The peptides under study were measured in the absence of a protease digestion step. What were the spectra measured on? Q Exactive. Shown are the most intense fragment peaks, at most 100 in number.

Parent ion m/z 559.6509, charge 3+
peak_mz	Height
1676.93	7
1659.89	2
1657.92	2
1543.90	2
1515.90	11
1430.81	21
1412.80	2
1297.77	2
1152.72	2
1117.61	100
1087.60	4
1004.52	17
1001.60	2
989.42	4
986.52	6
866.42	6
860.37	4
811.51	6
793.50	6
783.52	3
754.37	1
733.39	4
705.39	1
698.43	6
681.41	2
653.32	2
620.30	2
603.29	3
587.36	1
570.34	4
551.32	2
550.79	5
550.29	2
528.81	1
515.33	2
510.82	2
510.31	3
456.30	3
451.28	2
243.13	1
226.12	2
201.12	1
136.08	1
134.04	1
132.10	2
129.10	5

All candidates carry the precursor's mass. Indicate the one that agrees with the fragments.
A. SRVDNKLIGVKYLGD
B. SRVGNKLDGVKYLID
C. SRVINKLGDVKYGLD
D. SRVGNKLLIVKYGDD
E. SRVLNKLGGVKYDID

Candidate E. Totals of matched b and y ions: 2 for A, 3 for B, 8 for C, 2 for D and 10 for E.

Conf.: near certain, 99%
Peak annotations:
y(1) +D: 134.04
y(5): 653.32
y(8) +GGV: 866.42
b(4): 456.30
b(5) +N: 570.34
b(6) +K: 698.43
b(7) +L: 811.51
b(11): 1152.72
b(13) +YD: 1430.81
b(14) +I: 1543.90
b(6)-17: 681.41
b(7)-18: 793.50
b(12)-18: 1297.77
b(13)-18: 1412.80
a(7): 783.52
a(14): 1515.90
precursor: 1676.93
imm. Y: 136.08